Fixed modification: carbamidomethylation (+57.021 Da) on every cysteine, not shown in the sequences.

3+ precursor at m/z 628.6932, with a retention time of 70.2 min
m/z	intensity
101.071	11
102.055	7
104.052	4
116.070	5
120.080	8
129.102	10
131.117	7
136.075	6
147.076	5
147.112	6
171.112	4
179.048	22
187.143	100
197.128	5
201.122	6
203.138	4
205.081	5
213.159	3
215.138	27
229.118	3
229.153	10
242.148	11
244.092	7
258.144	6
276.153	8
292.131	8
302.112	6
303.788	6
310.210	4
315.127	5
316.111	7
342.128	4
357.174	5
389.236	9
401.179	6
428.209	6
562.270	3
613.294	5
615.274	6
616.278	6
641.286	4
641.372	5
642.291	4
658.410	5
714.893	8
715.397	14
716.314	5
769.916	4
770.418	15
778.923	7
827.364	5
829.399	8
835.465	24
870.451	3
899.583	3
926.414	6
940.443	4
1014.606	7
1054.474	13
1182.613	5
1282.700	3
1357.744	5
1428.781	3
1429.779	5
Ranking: {"TILQADEVDKIVAVIEK": "99%"}
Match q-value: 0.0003 | Protein match: Proteasome subunit alpha type (LOC116288513, A0A6P8HEY4) | Precursor neutral mass: 1883.058 Da | Specificity: one end was not made by the enzyme
Fragment matches:
- 101.071: Imm-Q
- 102.055: Imm-E
- 129.102: y1-H2O
- 147.112: y1
- 171.112: VA internal
- 187.143: a2
- 197.128: b2-H2O
- 201.122: EV-CO internal
- 213.159: IV internal
- 215.138: b2
- 229.118: EV internal
- 242.148: LQ internal
- 258.144: y2-H2O
- 276.153: y2
- 310.210: b3-H2O
- 315.127: QAD internal
- 316.111: ADE internal
- 389.236: y3
- 428.209: LQAD internal
- 658.410: y6
- 714.893: y13++
- 715.397: y13++ isotope
- 769.916: y14-H2O++
- 778.923: y14++
- 835.465: y15++
- 870.451: b8
- 899.583: y8
- 1014.606: y9
- 1357.744: y12
- 1428.781: y13
- 1429.779: y13 isotope

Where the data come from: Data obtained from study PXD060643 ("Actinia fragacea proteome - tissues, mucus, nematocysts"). The sample was sourced from Actinia fragacea. Sample details: extract: SDT buffer protein extract, trypsin digest. The proteins underwent trypsin digestion. Data were collected with HCD fragmentation on Q Exactive HF.